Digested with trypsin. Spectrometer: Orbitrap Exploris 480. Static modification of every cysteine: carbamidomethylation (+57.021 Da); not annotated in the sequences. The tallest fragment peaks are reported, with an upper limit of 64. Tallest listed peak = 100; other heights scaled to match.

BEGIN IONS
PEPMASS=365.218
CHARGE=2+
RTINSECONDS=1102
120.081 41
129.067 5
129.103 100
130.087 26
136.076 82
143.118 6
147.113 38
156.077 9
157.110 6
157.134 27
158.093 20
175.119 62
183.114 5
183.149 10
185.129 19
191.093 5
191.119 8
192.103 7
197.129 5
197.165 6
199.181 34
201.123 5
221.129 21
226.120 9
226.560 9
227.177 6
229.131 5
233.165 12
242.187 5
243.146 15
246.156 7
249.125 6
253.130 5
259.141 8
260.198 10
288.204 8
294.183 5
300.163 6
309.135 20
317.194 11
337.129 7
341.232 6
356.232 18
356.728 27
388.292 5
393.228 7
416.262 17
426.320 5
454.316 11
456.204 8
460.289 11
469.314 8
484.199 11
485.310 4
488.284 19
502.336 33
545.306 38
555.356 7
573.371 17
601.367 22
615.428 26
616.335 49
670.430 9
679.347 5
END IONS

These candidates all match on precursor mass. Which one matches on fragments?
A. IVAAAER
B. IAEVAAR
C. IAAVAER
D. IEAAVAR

IAEVAAR, option B. The b and y ions that match come to 3 for A, 7 for B, 4 for C and 4 for D.

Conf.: 99%
Matched peaks:
y1	175.12
y6	616.34
y5	545.31
a2	157.13
y1-NH3	158.09
b2	185.13
y4	416.26
y3	317.19
y2	246.16
y1-H2O	157.11
y2-NH3	229.13